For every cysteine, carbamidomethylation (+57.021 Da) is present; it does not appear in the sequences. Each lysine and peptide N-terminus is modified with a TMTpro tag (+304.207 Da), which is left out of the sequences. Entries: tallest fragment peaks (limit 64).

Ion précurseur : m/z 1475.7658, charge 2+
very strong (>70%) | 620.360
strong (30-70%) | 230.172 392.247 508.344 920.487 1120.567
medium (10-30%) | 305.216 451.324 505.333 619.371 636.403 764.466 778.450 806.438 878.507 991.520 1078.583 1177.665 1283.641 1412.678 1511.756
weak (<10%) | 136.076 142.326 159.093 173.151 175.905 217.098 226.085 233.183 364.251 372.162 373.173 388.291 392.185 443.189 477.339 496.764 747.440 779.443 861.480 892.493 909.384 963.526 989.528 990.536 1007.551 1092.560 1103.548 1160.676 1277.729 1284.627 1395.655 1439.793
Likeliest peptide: SLDWNAEYEVYVVAENQQGK
How sure: confident
Could also be: none close
PTMs: only the fixed ones
Formula: C120[13C]14H202N28[15N]4O42
Monoisotopic mass: 2949.5005 Da
Error: +5.6 ppm
Share of listed intensity explained: 86%
Source protein: Neural cell adhesion molecule 1 (Ncam1, P13595)
Protein positions: 663-682
Species: Mus musculus
Residues the ladder does not order: Y11-V12
Fragment matches:
451.324,y1
508.344,y2
636.403,y3
764.466,y4
878.507,y5
1007.551,y6
1078.583,y7
1177.665,y8
1439.793,y10
392.247,b1
505.333,b2
620.360,b3
806.438,b4
920.487,b5
991.520,b6
1120.567,b7
1283.641,b8
1412.678,b9
1511.756,b10
619.371,y3-NH3
747.440,y4-NH3
861.480,y5-NH3
989.528,y6-H2O
990.536,y6-NH3
1103.548,b7-NH3
1395.655,b9-NH3
364.251,a1
477.339,a2
778.450,a4
892.493,a5
963.526,a6
392.185,YEV internal
443.189,AENQ internal
136.076,imm Y
159.093,imm W
305.216,intact tag

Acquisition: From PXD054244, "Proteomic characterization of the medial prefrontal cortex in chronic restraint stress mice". The sample derives from Mus musculus. Experimental condition: material: medial prefrontal cortex. Protease: trypsin. Measurements were performed with Orbitrap Fusion Lumos as the instrument.